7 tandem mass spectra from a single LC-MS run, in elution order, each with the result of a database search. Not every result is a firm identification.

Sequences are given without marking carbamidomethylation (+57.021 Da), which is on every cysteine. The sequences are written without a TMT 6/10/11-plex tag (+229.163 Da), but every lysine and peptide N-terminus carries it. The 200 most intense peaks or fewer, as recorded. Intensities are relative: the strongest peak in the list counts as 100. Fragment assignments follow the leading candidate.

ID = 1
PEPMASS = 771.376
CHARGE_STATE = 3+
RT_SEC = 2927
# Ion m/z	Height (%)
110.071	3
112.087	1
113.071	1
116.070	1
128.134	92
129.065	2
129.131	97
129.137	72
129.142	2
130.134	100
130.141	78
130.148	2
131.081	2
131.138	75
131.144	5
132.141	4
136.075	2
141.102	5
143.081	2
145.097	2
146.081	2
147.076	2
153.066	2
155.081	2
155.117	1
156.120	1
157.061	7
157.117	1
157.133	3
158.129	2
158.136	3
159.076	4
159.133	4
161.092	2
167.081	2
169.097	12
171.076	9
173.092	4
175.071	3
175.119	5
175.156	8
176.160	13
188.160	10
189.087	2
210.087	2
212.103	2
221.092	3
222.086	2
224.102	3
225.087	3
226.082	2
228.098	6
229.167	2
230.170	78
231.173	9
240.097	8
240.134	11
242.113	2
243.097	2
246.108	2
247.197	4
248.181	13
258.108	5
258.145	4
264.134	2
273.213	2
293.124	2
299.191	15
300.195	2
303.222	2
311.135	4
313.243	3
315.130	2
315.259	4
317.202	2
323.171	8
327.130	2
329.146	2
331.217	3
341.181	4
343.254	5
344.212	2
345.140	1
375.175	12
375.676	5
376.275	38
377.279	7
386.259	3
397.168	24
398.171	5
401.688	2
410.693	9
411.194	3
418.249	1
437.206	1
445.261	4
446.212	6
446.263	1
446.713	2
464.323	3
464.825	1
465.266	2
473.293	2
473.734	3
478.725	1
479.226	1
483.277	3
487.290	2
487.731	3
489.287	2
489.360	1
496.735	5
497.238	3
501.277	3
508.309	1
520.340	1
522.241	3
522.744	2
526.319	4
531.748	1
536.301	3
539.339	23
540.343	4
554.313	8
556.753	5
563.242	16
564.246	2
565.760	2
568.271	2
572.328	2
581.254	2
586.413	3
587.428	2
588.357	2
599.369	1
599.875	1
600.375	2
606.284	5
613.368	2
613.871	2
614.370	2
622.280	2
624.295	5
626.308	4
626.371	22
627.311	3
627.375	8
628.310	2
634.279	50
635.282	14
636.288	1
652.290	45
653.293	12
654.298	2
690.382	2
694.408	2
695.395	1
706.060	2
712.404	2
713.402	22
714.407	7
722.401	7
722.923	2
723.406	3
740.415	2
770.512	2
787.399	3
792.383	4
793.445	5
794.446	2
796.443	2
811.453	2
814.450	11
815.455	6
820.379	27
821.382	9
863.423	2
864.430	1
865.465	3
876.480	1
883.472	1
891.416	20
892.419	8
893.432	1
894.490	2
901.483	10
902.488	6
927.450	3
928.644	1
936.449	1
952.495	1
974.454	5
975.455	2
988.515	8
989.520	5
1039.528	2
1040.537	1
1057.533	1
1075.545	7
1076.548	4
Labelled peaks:
reporter ion	128.134
reporter ion	129.131
reporter ion	129.137
reporter ion	129.142
reporter ion	130.134
reporter ion	130.141
reporter ion	130.148
internal SA-CO	131.081
reporter ion	131.138
reporter ion	131.144
reporter ion iso1	132.141
Y immonium	136.075
internal AP-CO	141.102
internal AA	143.081
internal AT-CO	145.097
internal SS-CO	147.076
internal AT-H2O	155.081
internal SS-H2O	157.061
internal SA	159.076
internal TS-CO	161.092
internal AP	169.097
internal TS-H2O	171.076
internal AT	173.092
internal SS	175.071
internal TS	189.087
internal SSA-H2O	228.098
cleaved tag	230.170
cleaved tag iso1	231.173
internal APA	240.134
internal SSA	246.108
internal PAAT	341.181
y1	376.275
y1 iso1	377.279
b1	397.168
b1 iso1	398.171
b3-H3PO4	483.277
y2	539.339
y2 iso1	540.343
b4-H3PO4	554.313
b3-H2O	563.242
b3-H2O iso1	564.246
b3	581.254
a4	624.295
y3	626.371
y3 iso1	627.375
b4-H2O	634.279
b4-H2O iso1	635.282
b4-H2O iso2	636.288
b4	652.290
b4 iso1	653.293
b4 iso2	654.298
y4-H2O	695.395
y4	713.402
y4 iso1	714.407
b6-H3PO4	722.401
b6-H3PO4 iso1	723.406
a6	792.383
b7-H3PO4	793.445
b7-H3PO4 iso1	794.446
y5-H2O	796.443
y5	814.450
y5 iso1	815.455
b6	820.379
b6 iso1	821.382
a7	863.423
a7 iso1	864.430
y6-H2O	883.472
b7	891.416
b7 iso1	892.419
b8-H3PO4	894.490
y6	901.483
y6 iso1	902.488
b8-H2O	974.454
b8-H2O iso1	975.455
y7	988.515
y7 iso1	989.520
y8-H2O	1057.533
y8	1075.545
y8 iso1	1076.548
Rank 1: S(+79.97)PSAPAATSSASSSTSSYK (prob. 0.99)

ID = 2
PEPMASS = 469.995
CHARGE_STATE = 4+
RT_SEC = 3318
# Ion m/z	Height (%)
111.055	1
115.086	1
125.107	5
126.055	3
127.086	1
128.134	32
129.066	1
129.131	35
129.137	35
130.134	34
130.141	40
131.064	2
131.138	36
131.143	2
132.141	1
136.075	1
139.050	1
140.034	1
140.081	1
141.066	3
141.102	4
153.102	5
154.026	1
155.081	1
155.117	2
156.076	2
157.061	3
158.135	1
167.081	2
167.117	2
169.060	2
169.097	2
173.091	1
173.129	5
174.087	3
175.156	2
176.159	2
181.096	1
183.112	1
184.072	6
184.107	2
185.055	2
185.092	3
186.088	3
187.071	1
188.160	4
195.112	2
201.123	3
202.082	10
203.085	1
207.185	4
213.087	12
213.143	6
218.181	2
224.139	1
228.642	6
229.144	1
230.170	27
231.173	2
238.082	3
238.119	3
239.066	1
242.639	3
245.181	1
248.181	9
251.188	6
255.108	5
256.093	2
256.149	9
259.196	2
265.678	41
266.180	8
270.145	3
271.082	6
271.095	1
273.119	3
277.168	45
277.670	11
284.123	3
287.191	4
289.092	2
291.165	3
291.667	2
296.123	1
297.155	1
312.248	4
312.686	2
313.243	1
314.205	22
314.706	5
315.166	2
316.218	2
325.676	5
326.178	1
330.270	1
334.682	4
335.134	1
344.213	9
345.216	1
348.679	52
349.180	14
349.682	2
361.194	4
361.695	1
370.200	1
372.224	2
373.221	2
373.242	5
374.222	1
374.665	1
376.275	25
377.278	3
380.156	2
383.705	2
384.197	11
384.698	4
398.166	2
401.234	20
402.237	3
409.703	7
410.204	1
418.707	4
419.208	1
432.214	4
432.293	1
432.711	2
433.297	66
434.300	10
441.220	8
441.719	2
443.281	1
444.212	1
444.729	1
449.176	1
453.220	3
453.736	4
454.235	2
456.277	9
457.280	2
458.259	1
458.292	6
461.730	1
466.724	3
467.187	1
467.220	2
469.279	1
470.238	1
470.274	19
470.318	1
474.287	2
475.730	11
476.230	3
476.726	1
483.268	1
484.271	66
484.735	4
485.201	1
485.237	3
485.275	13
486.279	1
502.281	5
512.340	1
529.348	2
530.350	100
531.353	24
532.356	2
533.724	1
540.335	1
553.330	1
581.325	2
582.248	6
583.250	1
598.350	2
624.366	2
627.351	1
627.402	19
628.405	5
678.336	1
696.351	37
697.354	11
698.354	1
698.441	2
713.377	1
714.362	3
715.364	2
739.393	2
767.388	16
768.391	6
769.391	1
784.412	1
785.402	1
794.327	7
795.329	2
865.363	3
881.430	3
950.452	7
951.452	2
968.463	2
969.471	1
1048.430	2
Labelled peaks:
internal PG-CO	127.086
reporter ion	128.134
reporter ion	129.131
reporter ion	129.137
reporter ion	130.134
reporter ion	130.141
reporter ion	131.138
reporter ion	131.143
reporter ion iso1	132.141
internal AP-CO	141.102
internal PG	155.081
internal PP-CO	167.117
internal AP	169.097
internal SL-CO	173.129
internal NS-CO	174.087
internal SL-H2O	183.112
internal NS-H2O	184.072
internal PD-CO	185.092
internal AN	186.088
internal DA	187.071
internal PP	195.112
internal SL	201.123
internal NS	202.082
internal NS iso1	203.085
internal PD	213.087
cleaved tag	230.170
cleaved tag iso1	231.173
internal ANS-H2O	255.108
a1	259.196
y3²⁺	265.678
y3²⁺ iso1	266.180
internal ANS	273.119
internal PDA	284.123
b1	287.191
internal NSL-H2O	297.155
y4²⁺	314.205
y4²⁺ iso1	314.706
internal NSL	315.166
a2	316.218
b2	344.213
b2 iso1	345.216
a3	373.242
y1	376.275
y1 iso1	377.278
internal PDAN	398.166
b3	401.234
b3 iso1	402.237
y2	433.297
y2 iso1	434.300
b4-H3PO4	484.271
internal PDANS	485.201
y3-H2O	512.340
y3	530.350
y3 iso1	531.353
y3 iso2	532.356
b5-H3PO4	581.325
b4	582.248
b4 iso1	583.250
y4	627.402
y4 iso1	628.405
b6-H3PO4	696.351
b6-H3PO4 iso1	697.354
b6-H3PO4 iso2	698.354
y5	698.441
b6	794.327
b6 iso1	795.329
b7	865.363
b8-H3PO4	881.430
b9-H3PO4	968.463
b9-H3PO4 iso1	969.471
b9-H2O	1048.430
Rank 1: GGGT(+79.97)PDANSLAPPGK (prob. 0.99)

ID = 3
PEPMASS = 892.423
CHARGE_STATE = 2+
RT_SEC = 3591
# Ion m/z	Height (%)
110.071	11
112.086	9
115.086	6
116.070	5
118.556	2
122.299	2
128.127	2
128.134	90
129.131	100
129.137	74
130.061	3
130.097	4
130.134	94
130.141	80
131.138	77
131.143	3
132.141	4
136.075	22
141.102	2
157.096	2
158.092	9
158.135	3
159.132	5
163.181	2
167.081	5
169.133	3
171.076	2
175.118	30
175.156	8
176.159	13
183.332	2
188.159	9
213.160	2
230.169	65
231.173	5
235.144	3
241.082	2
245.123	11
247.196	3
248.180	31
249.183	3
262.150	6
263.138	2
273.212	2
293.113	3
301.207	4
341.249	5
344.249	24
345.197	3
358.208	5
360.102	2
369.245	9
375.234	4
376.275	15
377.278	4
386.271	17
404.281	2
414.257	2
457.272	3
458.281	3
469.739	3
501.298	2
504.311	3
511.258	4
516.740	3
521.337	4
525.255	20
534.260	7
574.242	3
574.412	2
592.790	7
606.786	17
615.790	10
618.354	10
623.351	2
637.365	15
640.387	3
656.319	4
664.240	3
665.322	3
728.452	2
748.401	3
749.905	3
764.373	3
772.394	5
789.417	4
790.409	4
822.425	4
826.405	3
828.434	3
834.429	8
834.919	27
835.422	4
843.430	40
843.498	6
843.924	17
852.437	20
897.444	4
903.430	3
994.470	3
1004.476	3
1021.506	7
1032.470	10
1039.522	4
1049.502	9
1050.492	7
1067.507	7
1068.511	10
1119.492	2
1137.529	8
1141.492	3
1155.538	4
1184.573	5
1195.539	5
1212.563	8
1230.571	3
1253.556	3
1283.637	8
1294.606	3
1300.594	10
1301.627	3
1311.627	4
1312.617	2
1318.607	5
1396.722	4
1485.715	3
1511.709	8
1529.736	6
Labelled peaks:
R-NH3 immonium	112.086
reporter ion	128.127
reporter ion	128.134
reporter ion	129.131
reporter ion	129.137
reporter ion	130.134
reporter ion	130.141
reporter ion	131.138
reporter ion	131.143
reporter ion iso1	132.141
Y immonium	136.075
y1-NH3	158.092
y1	175.118
cleaved tag	230.169
cleaved tag iso1	231.173
y2-NH3	245.123
y2	262.150
y3-NH3	358.208
y3	375.234
b1	386.271
y4-NH3	457.272
a2	521.337
b7-H3PO4²⁺	525.255
b7²⁺	574.242
b8-H3PO4²⁺	606.786
b3-H3PO4	618.354
y5	637.365
b9-H3PO4²⁺	656.319
y6-H2O	748.401
b5-H3PO4	789.417
precursor-H3PO4²⁺	843.430
precursor-H3PO4²⁺ iso1	843.924
y7	897.444
y8-NH3	994.470
b7-H3PO4	1049.502
y9-H2O	1050.492
y9	1068.511
y10-H3PO4	1137.529
b8-H3PO4	1212.563
y11-H3PO4	1300.594
b9-H3PO4	1311.627
Rank 1: RYS(+79.97)GNMEYVISR (prob. 0.99)

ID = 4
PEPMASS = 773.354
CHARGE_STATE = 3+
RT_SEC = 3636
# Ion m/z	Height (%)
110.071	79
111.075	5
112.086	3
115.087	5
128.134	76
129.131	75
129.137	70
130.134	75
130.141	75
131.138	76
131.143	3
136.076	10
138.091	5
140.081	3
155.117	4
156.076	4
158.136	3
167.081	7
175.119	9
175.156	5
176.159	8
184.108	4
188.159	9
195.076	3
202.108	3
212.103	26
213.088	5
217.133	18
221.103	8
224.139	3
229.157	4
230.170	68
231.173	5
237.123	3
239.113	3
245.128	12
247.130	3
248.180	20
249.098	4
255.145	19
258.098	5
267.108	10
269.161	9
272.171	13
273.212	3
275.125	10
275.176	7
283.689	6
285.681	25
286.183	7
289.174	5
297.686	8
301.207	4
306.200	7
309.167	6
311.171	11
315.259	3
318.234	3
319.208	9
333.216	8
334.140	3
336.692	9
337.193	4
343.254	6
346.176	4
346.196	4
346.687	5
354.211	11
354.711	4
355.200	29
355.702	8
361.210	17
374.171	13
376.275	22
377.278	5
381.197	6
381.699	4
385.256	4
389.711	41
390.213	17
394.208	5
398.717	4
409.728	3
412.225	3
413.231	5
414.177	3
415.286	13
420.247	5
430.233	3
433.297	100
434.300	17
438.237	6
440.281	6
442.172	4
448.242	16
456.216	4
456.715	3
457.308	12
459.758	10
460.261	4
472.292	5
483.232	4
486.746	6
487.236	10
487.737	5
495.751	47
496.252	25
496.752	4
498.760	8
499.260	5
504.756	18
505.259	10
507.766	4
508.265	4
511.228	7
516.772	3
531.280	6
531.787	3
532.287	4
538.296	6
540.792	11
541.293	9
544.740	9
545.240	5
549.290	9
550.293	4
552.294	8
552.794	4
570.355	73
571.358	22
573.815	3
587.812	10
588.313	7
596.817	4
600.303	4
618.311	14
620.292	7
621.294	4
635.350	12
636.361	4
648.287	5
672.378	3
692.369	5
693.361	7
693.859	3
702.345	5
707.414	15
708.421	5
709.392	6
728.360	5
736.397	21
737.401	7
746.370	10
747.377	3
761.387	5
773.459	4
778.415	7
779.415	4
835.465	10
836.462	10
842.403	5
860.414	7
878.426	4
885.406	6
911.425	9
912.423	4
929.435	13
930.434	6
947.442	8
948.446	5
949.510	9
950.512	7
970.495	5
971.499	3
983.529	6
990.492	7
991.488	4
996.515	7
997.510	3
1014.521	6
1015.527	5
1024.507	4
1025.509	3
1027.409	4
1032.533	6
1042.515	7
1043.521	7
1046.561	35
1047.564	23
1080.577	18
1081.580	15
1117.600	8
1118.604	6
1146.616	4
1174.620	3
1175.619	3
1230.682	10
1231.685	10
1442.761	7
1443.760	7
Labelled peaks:
H immonium	110.071
H immonium iso1	111.075
reporter ion	128.134
reporter ion	129.131
reporter ion	129.137
reporter ion	130.134
reporter ion	130.141
reporter ion	131.138
reporter ion	131.143
cleaved tag	230.170
cleaved tag iso1	231.173
y3²⁺	285.681
y3²⁺ iso1	286.183
a1	333.216
y4²⁺	354.211
y4²⁺ iso1	354.711
b1	361.210
internal PFE	374.171
y1	376.275
y1 iso1	377.278
y5-H2O²⁺	409.728
internal FEH	414.177
y2-H2O	415.286
a2	420.247
b2-H2O	430.233
y2	433.297
y2 iso1	434.300
b2	448.242
internal PFEH	511.228
b3-H2O	531.280
b3-H2O iso1	532.287
y7²⁺	540.792
y7²⁺ iso1	541.293
b3	549.290
b3 iso1	550.293
y3	570.355
y3 iso1	571.358
b4-H3PO4	618.311
internal PFEHH	648.287
y4	707.414
y4 iso1	708.421
b5-H3PO4	746.370
b5-H3PO4 iso1	747.377
b6-H3PO4	860.414
y6	983.529
b7-H3PO4	1027.409
y7	1080.577
y7 iso1	1081.580
Rank 1: MSTS(+79.97)QNS(+79.97)IPFEHHGK (prob. 0.95)

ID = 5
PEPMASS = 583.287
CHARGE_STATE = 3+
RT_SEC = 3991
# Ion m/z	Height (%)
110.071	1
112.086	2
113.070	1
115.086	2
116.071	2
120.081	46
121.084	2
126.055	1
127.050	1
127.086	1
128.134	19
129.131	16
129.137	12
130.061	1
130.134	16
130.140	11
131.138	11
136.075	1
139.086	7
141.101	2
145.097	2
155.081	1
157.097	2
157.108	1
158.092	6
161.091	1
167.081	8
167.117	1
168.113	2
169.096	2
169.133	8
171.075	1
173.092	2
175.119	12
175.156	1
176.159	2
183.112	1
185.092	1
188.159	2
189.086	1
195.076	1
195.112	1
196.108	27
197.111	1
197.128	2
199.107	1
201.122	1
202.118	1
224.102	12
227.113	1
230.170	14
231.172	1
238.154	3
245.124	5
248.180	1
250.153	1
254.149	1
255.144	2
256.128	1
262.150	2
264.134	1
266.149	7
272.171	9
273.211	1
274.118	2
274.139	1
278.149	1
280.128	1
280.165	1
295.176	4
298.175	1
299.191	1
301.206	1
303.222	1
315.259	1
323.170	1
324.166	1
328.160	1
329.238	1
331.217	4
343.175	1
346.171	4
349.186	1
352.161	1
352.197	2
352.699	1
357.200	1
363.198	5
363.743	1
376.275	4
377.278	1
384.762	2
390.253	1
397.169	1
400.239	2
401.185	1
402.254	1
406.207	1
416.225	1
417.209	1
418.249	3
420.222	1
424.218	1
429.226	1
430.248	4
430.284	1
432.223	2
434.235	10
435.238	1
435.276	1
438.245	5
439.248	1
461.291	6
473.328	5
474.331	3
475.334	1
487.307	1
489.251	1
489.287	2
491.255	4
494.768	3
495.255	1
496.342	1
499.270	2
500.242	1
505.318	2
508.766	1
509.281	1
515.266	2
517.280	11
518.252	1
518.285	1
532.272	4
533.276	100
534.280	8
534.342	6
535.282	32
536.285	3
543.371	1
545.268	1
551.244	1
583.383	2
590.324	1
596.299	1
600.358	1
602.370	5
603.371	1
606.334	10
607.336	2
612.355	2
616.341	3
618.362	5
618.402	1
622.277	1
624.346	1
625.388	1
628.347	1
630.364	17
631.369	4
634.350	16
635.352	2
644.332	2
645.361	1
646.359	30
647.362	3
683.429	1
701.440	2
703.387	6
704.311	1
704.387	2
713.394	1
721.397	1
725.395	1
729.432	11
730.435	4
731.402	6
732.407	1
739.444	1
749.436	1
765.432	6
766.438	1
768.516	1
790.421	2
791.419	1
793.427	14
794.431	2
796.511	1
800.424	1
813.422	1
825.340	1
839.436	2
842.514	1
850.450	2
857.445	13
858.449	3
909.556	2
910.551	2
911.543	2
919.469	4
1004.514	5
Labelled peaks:
R-NH3 immonium	112.086
F immonium	120.081
F immonium iso1	121.084
reporter ion	128.134
reporter ion	129.131
reporter ion	129.137
reporter ion	130.134
reporter ion	130.140
reporter ion	131.138
internal TA-CO	145.097
internal TA-H2O	155.081
y1-H2O	157.108
y1-NH3	158.092
internal TS-CO	161.091
internal PV-CO	169.133
internal TS-H2O	171.075
internal TA	173.092
y1	175.119
internal VT-H2O	183.112
internal TS	189.086
internal PV	197.128
internal VT	201.122
cleaved tag	230.170
cleaved tag iso1	231.172
y2-NH3	245.124
internal TAT-H2O	256.128
y2	262.150
internal TAT	274.139
internal PVT-H2O	280.165
internal PVT	298.175
a1	303.222
b1	331.217
y3-NH3	346.171
y7-H2O²⁺	357.200
y3	363.198
a2	390.253
b2-H2O	400.239
y4-H2O	416.225
y4-NH3	417.209
b2	418.249
y9-H3PO4²⁺	429.226
y4	434.235
y4 iso1	435.238
b3-H2O	515.266
y5-NH3	518.252
b3	533.276
b3 iso1	534.280
y5	535.282
y5 iso1	536.285
y6-H2O	616.341
a4	618.362
b4-H2O	628.347
y6	634.350
y6 iso1	635.352
b4	646.359
b4 iso1	647.362
y7-H2O	713.394
y7	731.402
y7 iso1	732.407
a5	765.432
a5 iso1	766.438
b5	793.427
b5 iso1	794.431
y8-H3PO4	800.424
b6	850.450
y9-H3PO4	857.445
y9-H3PO4 iso1	858.449
b7-H3PO4	919.469
y10-H3PO4	1004.514
Rank 1: TSDIFGS(+79.97)PVTATSR (prob. 0.99)

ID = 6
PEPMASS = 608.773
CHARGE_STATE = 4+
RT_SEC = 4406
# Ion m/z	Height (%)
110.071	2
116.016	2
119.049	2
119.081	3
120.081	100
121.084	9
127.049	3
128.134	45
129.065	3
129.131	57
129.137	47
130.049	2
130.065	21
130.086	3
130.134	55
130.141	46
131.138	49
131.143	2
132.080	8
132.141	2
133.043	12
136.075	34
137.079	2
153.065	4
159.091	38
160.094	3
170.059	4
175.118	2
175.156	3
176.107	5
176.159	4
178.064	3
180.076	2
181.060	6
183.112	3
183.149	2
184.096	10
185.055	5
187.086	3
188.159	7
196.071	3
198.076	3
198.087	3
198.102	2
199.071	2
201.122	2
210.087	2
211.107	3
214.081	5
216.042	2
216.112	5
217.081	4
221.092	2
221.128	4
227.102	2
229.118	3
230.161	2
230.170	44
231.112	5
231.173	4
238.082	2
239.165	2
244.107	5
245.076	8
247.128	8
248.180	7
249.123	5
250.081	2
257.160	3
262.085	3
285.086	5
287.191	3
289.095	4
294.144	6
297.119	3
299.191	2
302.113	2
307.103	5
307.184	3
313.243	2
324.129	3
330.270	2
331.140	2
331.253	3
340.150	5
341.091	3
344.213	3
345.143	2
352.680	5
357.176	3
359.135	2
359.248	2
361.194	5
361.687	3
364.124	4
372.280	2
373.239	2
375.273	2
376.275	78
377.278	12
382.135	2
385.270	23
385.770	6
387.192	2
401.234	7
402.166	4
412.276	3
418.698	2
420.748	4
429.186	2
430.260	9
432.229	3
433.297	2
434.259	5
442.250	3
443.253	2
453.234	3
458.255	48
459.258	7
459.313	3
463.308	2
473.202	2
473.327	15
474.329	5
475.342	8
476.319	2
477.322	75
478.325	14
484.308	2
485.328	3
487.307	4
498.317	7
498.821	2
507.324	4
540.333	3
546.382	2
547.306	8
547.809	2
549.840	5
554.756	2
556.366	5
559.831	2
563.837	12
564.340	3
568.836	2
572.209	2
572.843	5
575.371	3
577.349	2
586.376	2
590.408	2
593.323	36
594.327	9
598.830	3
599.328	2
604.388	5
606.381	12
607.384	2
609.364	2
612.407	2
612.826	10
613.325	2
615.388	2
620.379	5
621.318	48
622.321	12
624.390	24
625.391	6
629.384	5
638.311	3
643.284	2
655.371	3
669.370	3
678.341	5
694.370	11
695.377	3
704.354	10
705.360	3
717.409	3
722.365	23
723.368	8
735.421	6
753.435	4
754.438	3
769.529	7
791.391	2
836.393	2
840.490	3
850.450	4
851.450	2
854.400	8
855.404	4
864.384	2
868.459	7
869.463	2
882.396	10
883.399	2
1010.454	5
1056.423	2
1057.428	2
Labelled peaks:
F immonium	120.081
F immonium iso1	121.084
reporter ion	128.134
reporter ion	129.131
reporter ion	129.137
reporter ion	130.134
reporter ion	130.141
reporter ion	131.138
reporter ion	131.143
reporter ion iso1	132.141
C(cam) immonium	133.043
Y immonium	136.075
Y immonium iso1	137.079
W immonium	159.091
W immonium iso1	160.094
internal GW-CO	216.112
internal DE-CO	217.081
internal GY	221.092
internal FT-CO	221.128
y2-H2O²⁺	230.161
cleaved tag	230.170
internal FT-H2O	231.112
cleaved tag iso1	231.173
y2²⁺	239.165
internal GW	244.107
internal DE	245.076
internal FT	249.123
internal TC	262.085
b1	287.191
internal CQ	289.095
internal WD	302.113
b2	344.213
internal GWD	359.135
y1-NH3	359.248
a3	373.239
y1	376.275
y1 iso1	377.278
b3	401.234
a4	430.260
b4	458.255
b4 iso1	459.258
y2-H2O	459.313
y2	477.322
y2 iso1	478.325
a5	593.323
a5 iso1	594.327
y3-H2O	606.381
y3-H2O iso1	607.384
b5	621.318
b5 iso1	622.321
y3	624.390
y3 iso1	625.391
a6	694.370
a6 iso1	695.377
b6-H2O	704.354
b6-H2O iso1	705.360
b6	722.365
b6 iso1	723.368
y4-H2O	735.421
y4	753.435
y4 iso1	754.438
y5-H2O	850.450
y5-H2O iso1	851.450
a7	854.400
a7 iso1	855.404
b7-H2O	864.384
y5	868.459
y5 iso1	869.463
b7	882.396
b7 iso1	883.399
b8	1010.454
Rank 1: GGGGYTCQSGS(+79.97)GWDEFTK (prob. 0.50); alternatively GGGGYTCQS(+79.97)GSGWDEFTK (prob. 0.50)
Positional isomers that this scan does not fully resolve.

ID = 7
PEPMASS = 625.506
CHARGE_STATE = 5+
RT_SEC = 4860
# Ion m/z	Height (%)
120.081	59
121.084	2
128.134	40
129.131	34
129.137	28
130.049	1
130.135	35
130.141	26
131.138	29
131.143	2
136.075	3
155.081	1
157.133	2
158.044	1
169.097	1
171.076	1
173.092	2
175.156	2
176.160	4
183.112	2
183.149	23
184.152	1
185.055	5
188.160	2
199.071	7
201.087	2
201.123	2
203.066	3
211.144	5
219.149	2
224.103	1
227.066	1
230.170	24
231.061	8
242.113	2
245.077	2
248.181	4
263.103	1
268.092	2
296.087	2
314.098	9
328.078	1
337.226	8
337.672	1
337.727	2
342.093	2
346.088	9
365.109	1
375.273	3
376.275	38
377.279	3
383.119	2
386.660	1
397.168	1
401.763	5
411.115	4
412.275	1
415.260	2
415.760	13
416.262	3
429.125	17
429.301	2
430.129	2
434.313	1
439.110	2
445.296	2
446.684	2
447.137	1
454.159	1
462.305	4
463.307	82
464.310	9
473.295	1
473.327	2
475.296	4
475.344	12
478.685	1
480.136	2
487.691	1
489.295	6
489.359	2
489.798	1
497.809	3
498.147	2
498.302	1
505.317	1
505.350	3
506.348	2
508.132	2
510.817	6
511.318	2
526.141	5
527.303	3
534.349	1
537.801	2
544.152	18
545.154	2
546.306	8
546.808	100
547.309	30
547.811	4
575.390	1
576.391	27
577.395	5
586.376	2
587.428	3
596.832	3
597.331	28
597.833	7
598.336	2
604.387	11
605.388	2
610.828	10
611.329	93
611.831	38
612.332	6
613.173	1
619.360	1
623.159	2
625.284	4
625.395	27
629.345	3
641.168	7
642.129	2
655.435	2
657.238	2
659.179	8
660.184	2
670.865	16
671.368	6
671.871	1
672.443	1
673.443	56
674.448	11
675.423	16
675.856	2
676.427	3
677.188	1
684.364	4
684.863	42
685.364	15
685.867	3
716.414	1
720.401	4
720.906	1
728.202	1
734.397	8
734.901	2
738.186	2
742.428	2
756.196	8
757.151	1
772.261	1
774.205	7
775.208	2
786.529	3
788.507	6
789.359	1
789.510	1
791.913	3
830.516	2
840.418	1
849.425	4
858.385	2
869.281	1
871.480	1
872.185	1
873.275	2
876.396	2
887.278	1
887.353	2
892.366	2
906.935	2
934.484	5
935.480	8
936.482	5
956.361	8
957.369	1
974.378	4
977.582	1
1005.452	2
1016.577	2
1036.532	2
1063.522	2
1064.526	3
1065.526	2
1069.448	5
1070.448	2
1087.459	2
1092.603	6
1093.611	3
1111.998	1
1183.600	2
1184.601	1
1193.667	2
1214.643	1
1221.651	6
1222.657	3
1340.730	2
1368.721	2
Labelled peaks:
F immonium	120.081
F immonium iso1	121.084
reporter ion	128.134
reporter ion	129.131
reporter ion	129.137
reporter ion	130.135
reporter ion	130.141
reporter ion	131.138
reporter ion	131.143
internal IS-H2O	183.112
internal LP-CO	183.149
internal LP-CO iso1	184.152
internal IS	201.123
internal DD-CO	203.066
internal LP	211.144
internal DE-H2O	227.066
cleaved tag	230.170
internal DD	231.061
internal DE	245.077
internal FD	263.103
y4²⁺	337.226
y4²⁺ iso1	337.727
internal DDD	346.088
y1	376.275
y1 iso1	377.279
b4²⁺	415.760
b4²⁺ iso1	416.262
y2-H2O	445.296
y2	463.307
y2 iso1	464.310
b5²⁺	489.295
b5²⁺ iso1	489.798
b6-H2O²⁺	537.801
b6²⁺	546.808
b6²⁺ iso1	547.309
b6²⁺ iso2	547.811
y3	576.391
y3 iso1	577.395
b1	587.428
b7²⁺	611.329
b7²⁺ iso1	611.831
b7²⁺ iso2	612.332
y4-H2O	655.435
y4	673.443
y4 iso1	674.448
b8-H2O²⁺	675.856
b8²⁺	684.863
b8²⁺ iso1	685.364
b8²⁺ iso2	685.867
b9²⁺	734.397
b9²⁺ iso1	734.901
y5	786.529
b4	830.516
b11-NH3²⁺	840.418
b5	977.582
y7	1016.577
b6	1092.603
b6 iso1	1093.611
y9-H3PO4	1214.643
b7	1221.651
b7 iso1	1222.657
a8	1340.730
b8	1368.721
Rank 1: KGGEFDEFVNDDT(+79.97)DDDLPISK (prob. 0.99)

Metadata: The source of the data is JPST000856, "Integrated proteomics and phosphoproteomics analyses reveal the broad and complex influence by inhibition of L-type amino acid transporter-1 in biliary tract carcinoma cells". Material from Homo sapiens was analysed. Conditions of this sample: strain: KKU-213; material: biliary tract cancer cells; extract: IMAC phosphopeptide enrichment. Enzymatic digestion was performed using trypsin. Instrument of acquisition: Q Exactive.